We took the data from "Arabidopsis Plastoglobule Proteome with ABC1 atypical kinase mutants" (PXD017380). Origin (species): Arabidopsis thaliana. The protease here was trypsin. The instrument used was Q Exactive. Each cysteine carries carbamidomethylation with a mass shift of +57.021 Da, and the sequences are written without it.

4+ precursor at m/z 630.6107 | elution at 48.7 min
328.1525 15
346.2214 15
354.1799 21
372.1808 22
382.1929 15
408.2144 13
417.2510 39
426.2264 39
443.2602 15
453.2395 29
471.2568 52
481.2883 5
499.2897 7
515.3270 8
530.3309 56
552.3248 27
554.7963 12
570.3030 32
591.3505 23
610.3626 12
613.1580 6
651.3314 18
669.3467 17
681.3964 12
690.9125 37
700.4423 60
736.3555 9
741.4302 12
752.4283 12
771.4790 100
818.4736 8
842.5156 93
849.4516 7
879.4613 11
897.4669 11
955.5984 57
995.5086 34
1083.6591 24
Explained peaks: 417.2510 y4 | 530.3309 y5 +L | 700.4423 y7 +AV | 771.4790 y8 +A | 842.5156 y9 +A | 955.5984 y10 +L | 1083.6591 y11 +Q | 690.9125 y14^2 +PSL | 372.1808 b5 | 471.2568 b6 +V | 897.4669 b10 | 354.1799 b5-H2O | 453.2395 b6-H2O | 552.3248 b7-H2O | 879.4613 b10-H2O | 443.2602 a6 | 328.1525 int. PET | 610.3626 int. PSLQLA
Candidates: {"AGATAVVPETLEPSLQLAAAVLAQAK": "90%"}
Elemental formula: C112H191N29O36
Calculated mass: 2518.4007 Da
Explained intensity: 69%
Bond coverage: 11 of 25
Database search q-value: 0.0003
Stretches of unproven order: A1-A5, V7-T10, L11-E12, P13-L15, A20-V21, A23-K26